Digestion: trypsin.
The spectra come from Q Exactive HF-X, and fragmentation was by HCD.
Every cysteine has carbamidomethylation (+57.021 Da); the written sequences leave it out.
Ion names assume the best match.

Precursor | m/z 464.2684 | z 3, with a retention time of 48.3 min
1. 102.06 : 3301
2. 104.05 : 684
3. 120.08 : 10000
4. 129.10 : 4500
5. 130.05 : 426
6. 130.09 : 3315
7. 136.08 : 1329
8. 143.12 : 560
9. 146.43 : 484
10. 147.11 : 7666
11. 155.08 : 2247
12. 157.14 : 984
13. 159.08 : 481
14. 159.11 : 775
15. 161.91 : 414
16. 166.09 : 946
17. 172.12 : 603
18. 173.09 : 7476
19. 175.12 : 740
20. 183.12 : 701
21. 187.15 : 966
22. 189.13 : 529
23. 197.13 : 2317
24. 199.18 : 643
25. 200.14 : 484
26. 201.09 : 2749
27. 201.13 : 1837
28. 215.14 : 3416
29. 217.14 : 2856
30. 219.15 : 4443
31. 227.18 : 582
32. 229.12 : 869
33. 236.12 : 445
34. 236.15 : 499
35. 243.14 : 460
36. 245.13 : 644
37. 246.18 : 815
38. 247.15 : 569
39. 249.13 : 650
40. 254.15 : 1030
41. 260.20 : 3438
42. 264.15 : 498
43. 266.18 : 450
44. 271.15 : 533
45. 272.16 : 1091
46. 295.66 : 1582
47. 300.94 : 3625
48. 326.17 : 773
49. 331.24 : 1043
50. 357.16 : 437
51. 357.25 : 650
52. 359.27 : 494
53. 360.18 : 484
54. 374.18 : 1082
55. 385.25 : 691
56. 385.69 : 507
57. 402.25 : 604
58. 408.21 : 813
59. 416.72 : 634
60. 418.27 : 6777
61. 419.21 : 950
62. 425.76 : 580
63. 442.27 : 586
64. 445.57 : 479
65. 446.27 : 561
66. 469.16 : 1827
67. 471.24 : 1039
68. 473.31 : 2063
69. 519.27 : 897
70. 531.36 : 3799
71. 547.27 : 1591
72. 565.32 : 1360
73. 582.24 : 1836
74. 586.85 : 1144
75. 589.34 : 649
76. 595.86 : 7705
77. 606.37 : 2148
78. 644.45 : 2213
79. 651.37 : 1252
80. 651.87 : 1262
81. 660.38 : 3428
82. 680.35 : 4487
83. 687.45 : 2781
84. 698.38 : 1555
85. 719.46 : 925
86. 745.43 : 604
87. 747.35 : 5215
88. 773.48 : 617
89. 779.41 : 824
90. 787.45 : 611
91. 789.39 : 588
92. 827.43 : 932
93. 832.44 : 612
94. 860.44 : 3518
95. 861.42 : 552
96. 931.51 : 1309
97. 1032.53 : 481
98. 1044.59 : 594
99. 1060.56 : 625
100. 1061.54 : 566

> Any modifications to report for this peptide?
None.

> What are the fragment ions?
y1 +K 147.11, y2 +I 260.20, y3 +A 331.24, y4 +S 418.27, y5 +I 531.36, y6 +L 644.45, y10^2 595.86, y11^2 +E 660.38, b2 +AE 201.09, b4 +NR 471.24, b4^2 236.12, b6 +FE 747.35, b6^2 374.18, b7 +L 860.44, b9 +IS 1060.56, y1-H2O 129.10, y1-NH3 130.09, y4-NH3^2 201.13, y10-H2O^2 586.85, y11-H2O^2 651.37, y11-NH3^2 651.87, a2 173.09, a7 832.44, int. SA 159.08, int. LI-CO 199.18, int. EL-CO 215.14, int. LI 227.18, int. EL 243.14, int. ISA-H2O 254.15, int. NR 271.15, int. ISA 272.16, int. LISA 385.25, int. ENRF 547.27, E immonium 102.06, F immonium 120.08

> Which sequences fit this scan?
AENRFELISAIK
Confidence: high